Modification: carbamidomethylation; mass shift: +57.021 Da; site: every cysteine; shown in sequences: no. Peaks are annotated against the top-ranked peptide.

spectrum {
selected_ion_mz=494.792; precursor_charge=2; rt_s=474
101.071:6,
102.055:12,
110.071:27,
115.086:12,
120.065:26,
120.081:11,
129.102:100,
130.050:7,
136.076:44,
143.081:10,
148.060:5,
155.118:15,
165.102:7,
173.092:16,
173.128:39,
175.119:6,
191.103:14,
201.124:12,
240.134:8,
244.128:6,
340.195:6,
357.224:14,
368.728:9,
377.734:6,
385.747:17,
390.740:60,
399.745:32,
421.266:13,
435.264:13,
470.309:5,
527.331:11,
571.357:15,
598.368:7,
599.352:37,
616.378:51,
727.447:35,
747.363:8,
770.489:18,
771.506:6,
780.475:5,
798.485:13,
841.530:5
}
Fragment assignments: [(390.740, "b_7-H2O++"), (173.128, "a_2"), (599.352, "b_5"), (727.447, "b_6"), (399.745, "b_7++"), (120.065, "y_1"), (770.489, "a_7"), (173.092, "y_2-H2O"), (571.357, "a_5"), (191.103, "y_2"), (357.224, "b_3"), (435.264, "b_8++"), (798.485, "b_7"), (201.124, "b_2"), (102.055, "y_1-H2O"), (115.086, "int(AA-CO)"), (527.331, "int(RLEK)"), (143.081, "int(AA)"), (244.128, "y_3-H2O"), (340.195, "b_3-NH3"), (780.475, "b_7-H2O"), (470.309, "b_4")]
Peptide: TVRLEKAAT
Match confidence: 0.99
Not ruled out: none in contention
Calculated monoisotopic mass: 987.5713 Da; Matched intensity: 53%; Observed mass: 987.569 Da; Residues whose order the peaks leave open: T1-V2

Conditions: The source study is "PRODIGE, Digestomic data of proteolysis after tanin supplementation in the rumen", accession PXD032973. Biological source: Medicago x varia. Digestion: none; peptides measured without protease treatment.